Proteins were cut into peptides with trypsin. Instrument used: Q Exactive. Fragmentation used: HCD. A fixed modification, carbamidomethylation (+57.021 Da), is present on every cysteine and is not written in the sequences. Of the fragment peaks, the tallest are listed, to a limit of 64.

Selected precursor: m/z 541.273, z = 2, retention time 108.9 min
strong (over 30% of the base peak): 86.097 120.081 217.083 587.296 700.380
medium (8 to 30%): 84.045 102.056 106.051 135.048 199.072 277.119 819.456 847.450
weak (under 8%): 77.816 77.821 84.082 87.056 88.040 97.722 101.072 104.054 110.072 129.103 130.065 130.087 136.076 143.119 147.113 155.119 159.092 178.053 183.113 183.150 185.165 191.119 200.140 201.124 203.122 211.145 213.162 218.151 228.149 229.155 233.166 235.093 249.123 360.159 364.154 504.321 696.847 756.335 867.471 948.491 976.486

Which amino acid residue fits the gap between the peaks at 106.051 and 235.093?
The spacing of 129.042 matches glutamate (E), whose residue mass is 129.043.

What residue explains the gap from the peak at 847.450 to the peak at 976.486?
The separation is 129.036, consistent with glutamate (E) at residue mass 129.043.

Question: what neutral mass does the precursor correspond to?
M = (m/z − 1.00728) × 2 = 1080.531 Da.

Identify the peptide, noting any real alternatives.
RAPFDLFES
Posterior probability: 98%

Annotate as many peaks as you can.
84.05 = imm. E-H2O | 86.10 = imm. L/I | 88.04 = y1-H2O+ | 102.06 = imm. E | 106.05 = y1+ | 120.08 = imm. F | 217.08 = y2-H2O+ | 228.15 = b2+ | 235.09 = y2+ | 249.12 = internal FE-CO | 277.12 = internal FE | 360.16 = internal PFD | 364.15 = y3-H2O+ | 587.30 = b5+ | 700.38 = b6+ | 819.46 = a7+ | 847.45 = b7+ | 948.49 = a8+ | 976.49 = b8+

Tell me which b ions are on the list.
b2, b5, b6, b7 and b8.

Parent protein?
Histidine kinase/HSP90-like ATPase domain-containing protein (NEMVEDRAFT_v1g178640, A7RJ66), residues 340 to 348; the same sequence is also encoded elsewhere (other genes: 1).

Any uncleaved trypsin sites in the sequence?
Cleavage was missed after R1, for a total of 1.